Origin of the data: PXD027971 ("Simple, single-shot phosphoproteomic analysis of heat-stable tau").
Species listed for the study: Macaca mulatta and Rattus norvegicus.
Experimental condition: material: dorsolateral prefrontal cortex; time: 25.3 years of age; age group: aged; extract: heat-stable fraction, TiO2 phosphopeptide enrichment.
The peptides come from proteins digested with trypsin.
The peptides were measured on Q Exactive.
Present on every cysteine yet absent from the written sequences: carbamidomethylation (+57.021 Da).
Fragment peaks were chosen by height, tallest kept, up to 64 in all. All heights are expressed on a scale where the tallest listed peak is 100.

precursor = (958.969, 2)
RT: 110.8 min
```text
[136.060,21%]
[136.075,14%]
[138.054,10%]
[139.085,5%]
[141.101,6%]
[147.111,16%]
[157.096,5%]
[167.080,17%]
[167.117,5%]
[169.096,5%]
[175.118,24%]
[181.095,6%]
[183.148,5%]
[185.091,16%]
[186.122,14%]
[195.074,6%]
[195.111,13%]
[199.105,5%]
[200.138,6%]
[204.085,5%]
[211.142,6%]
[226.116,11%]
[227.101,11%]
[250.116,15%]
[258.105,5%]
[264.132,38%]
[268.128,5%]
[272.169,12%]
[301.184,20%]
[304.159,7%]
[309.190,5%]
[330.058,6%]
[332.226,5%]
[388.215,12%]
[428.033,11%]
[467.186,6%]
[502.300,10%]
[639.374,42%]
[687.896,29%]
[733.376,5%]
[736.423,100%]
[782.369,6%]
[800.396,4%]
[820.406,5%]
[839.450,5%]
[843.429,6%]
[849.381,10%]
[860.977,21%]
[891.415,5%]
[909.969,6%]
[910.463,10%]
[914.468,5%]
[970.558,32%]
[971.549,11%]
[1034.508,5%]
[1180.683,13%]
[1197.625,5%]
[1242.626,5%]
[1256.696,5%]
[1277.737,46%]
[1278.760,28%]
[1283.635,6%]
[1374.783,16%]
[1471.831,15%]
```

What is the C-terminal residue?
K, that is, lysine.

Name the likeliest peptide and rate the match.
T[Phospho]PS[Phospho]PPPPIPEDIALGKK [probable]

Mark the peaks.
y1 at 147.111 | internal PP-CO at 167.117 | b2-H3PO4 at 181.095 | internal PI-CO at 183.148 | internal GK at 186.122 | internal PP at 195.111 | internal PE-CO at 199.105 | internal PI at 211.142 | internal PE at 227.101 | y3 at 332.226 | internal PPPPI at 502.300 | y12^2 at 639.374 | y13^2 at 687.896 | y14^2 at 736.423 | b8-H3PO4 at 849.381 | p-H3PO4^2 at 909.969 | p-H3PO4^2 isotope at 910.463 | y9 at 970.558 | y11 at 1180.683 | y12 at 1277.737 | y13 at 1374.783 | y14 at 1471.831

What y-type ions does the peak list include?
y1, y3, y9, y11, y12, y13 and y14.

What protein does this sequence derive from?
Zinc finger CCCH-type containing 13 (ZC3H13, F7HQZ5, Macaca mulatta), residues 263 to 279; it is shared, with other genes numbering 1.